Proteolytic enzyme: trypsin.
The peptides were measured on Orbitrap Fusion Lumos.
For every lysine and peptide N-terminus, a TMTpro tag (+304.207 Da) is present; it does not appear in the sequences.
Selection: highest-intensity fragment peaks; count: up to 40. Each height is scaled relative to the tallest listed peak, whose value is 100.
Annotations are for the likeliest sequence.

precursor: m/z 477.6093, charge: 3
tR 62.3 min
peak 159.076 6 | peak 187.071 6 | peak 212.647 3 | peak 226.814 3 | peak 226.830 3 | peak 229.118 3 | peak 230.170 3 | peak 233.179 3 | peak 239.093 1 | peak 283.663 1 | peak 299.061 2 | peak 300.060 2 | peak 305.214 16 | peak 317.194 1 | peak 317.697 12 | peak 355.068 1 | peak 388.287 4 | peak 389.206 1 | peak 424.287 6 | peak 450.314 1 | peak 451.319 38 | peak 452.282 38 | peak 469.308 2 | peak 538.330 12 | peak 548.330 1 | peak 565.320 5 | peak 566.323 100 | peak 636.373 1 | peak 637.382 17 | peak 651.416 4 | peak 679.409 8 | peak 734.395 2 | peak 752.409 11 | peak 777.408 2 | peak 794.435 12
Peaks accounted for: 451.319 = y1 | 637.382 = y3 | 752.409 = y4 | 452.282 = b1 | 566.323 = b2 | 679.409 = b3 | 794.435 = b4 | 548.330 = y2-18 | 734.395 = y4-18 | 777.408 = b4-17 | 424.287 = a1 | 538.330 = a2 | 651.416 = a3 | 159.076 = int. DA-28 | 187.071 = int. DA | 229.118 = int. ID | 305.214 = tag ion
Peptide: FNIDADK
Confidence in the match: 98%
Elemental formula: C52[13C]14H105N11[15N]4O19
Monoisotopic mass: 1429.8062 Da
Error: -0.1 ppm
Intensity explained: 85%
Bonds covered: 5 of 6